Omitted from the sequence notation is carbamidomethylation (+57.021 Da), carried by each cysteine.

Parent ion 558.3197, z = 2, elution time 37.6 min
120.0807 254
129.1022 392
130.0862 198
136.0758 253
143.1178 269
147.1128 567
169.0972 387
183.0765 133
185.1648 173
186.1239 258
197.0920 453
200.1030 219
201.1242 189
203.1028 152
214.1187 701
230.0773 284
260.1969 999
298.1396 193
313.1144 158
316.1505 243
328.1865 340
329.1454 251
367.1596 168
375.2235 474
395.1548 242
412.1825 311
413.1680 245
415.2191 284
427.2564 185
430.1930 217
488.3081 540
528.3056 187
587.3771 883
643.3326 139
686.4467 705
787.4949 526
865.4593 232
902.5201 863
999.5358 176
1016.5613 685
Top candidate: VNDTVIVDIK [confident, 98%]
Molecular formula: C49H86N12O17; Error: +1.3 ppm; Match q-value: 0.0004; Neutral mass: 1114.625 Da; Residues whose order the peaks leave open: I6-V7
Ions assigned:
y1 147.1128
y2 260.1969
y3 375.2235
y5 587.3771
y6 686.4467
y7 787.4949
y8 902.5201
y9 1016.5613
b2 214.1187
b3 329.1454
b4 430.1930
y1-H2O 129.1022
y1-NH3 130.0862
y9-NH3 999.5358
b2-NH3 197.0920
b4-H2O 412.1825
b4-NH3 413.1680
a2 186.1239
int TV 201.1242
int ND 230.0773
int DTV-H2O 298.1396
int DTV 316.1505
int IVD 328.1865
int VIVD 427.2564

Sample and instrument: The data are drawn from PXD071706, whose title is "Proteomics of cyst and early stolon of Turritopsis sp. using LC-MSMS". Sample details: organism: Turritopsis sp; material: early stolon; treatment: mechanical injury. Peptides were produced with trypsin as the protease. Fragment spectra were generated by HCD and measured on LTQ Orbitrap.